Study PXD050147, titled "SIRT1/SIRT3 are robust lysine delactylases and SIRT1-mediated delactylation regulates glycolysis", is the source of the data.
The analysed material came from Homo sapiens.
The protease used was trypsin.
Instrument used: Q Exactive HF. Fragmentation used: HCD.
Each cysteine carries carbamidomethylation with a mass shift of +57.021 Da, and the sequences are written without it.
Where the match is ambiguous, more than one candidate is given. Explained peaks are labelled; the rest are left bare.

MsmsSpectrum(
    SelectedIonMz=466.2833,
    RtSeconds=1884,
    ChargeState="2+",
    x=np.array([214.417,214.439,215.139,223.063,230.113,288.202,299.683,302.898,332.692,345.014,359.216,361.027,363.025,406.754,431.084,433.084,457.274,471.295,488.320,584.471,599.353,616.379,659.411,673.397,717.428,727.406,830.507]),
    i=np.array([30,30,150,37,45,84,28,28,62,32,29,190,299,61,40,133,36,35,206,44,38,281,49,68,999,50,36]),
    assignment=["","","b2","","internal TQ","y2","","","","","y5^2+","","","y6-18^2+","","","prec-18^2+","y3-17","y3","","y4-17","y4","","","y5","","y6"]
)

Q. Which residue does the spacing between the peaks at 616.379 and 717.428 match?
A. The match is threonine (T): gap 101.049, residue mass 101.048.

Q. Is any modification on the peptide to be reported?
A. Yes, the following: lactylation on K5.

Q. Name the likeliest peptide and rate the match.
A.
1. TLTQK[Lactyl]LR (confidence 0.90)

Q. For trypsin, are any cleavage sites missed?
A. Zero.

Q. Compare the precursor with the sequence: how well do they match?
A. The theoretical m/z is 466.2822, which gives an error of +2.4 ppm.

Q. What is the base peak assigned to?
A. The peak at m/z 717.428 is the ion y5, which here means the last 5 residues (TQKLR), charge 1+.

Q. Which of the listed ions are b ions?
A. b2.